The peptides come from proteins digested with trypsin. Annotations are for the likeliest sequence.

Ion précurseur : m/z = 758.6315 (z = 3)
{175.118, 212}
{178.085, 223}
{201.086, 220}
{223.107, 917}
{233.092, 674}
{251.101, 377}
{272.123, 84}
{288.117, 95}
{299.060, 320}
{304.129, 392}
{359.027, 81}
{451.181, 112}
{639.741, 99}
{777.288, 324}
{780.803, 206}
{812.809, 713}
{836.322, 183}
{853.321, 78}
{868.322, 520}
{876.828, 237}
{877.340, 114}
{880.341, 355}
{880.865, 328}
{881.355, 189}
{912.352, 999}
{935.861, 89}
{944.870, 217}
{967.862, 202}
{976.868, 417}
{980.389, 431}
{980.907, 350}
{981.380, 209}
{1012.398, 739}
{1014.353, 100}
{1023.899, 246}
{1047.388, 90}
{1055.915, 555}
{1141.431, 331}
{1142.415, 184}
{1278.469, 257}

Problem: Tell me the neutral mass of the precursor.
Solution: The expression (m/z − 1.00728) × 3 evaluates to 2272.873 Da.

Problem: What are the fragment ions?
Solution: 175.118 y_1, 853.321 y_6, 1141.431 y_8, 1278.469 y_9, 639.741 y_9^2+, 777.288 y_11^2+, 812.809 y_12^2+, 876.828 y_13^2+, 912.352 y_14^2+, 976.868 y_15^2+, 1012.398 y_16^2+, 1055.915 y_17^2+, 251.101 b_2, 451.181 b_4, 288.117 y_4-NH3^2+, 780.803 y_12-CH4SO^2+, 868.322 y_13-NH3^2+, 944.870 y_15-CH4SO^2+, 967.862 y_15-H2O^2+, 980.389 y_16-CH4SO^2+, 1047.388 y_17-NH3^2+, 233.092 b_2-H2O, 304.129 b_3-H2O, 223.107 a_2, 201.086 internal AE, 272.123 internal AEA

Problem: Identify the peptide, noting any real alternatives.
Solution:
* YSAEAQAM(+15.99)QHQC(+57.02)TC(+57.02)C(+57.02)QER	very high

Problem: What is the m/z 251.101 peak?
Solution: At m/z 251.101: b_2, corresponding to the first 2 residues (YS), charge 1+.

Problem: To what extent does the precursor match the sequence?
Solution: Calculated m/z 758.6312 implies an error of +0.4 ppm.

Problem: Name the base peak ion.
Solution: What appears at m/z 912.352 is y_14^2+, namely the last 14 residues (AQAMQHQCTCCQER), charge 2+.